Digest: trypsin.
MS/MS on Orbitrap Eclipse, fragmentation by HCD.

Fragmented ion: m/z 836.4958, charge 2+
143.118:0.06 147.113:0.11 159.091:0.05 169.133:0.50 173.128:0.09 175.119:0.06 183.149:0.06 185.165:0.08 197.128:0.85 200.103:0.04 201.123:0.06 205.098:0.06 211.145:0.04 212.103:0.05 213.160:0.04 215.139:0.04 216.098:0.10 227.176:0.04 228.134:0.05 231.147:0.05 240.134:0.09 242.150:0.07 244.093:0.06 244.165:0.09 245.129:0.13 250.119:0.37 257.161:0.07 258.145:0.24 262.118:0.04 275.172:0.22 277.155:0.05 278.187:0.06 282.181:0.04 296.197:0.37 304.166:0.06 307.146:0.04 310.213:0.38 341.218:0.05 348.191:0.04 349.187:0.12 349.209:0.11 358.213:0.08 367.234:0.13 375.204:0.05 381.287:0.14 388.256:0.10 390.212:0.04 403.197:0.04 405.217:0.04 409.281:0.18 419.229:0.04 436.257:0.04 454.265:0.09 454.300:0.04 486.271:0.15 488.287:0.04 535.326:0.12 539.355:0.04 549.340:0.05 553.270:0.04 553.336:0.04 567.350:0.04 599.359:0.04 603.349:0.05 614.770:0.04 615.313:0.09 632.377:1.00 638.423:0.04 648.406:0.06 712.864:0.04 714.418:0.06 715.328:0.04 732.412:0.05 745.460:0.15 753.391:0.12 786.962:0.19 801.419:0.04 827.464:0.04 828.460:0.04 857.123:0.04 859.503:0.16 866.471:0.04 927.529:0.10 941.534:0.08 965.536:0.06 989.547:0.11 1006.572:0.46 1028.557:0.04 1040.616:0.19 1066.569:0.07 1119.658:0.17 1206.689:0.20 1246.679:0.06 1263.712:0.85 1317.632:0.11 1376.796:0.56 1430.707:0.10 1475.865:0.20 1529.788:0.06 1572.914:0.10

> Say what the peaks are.
147.113,y1 +K
275.172,y2 +Q
388.256,y3 +I
535.326,y4 +F
632.377,y5 +P
745.460,y6 +L
859.503,y7 +N
1006.572,y8 +F
1119.658,y9 +L
1206.689,y10 +S
1263.712,y11 +G
1376.796,y12 +L
1475.865,y13 +V
1572.914,y14 +P
786.962,y14++
197.128,b2 +VP
296.197,b3 +V
409.281,b4 +L
553.336,b6 +GS
927.529,b9 +LFN
1040.616,b10 +L
257.161,y2-H2O
258.145,y2-NH3
989.547,y8-NH3
1246.679,y11-NH3
278.187,b3-H2O
648.406,b7-H2O
169.133,a2
381.287,a4
173.128,int(SL-CO)
183.149,int(LP-CO)
185.165,int(VL-CO)
201.123,int(SL)
211.145,int(LP)
213.160,int(VL)
228.134,int(NL)
242.150,int(IQ)
245.129,int(PF)
262.118,int(FN)
310.213,int(PVL)
348.191,int(SLF)
358.213,int(LPF)
367.234,int(PVLG)
375.204,int(LFN)
405.217,int(GSLF)
454.265,int(PVLGS)
486.271,int(PFIQ)
488.287,int(LFNL)
567.350,int(PVLGSL)

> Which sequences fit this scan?
VPVLGSLFNLPFIQK
Match confidence: 0.99

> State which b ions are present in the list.
b2, b3, b4, b6, b9 and b10.

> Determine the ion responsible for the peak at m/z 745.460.
Assignment for m/z 745.460: y6, i.e. the last 6 residues (LPFIQK), charge 1+.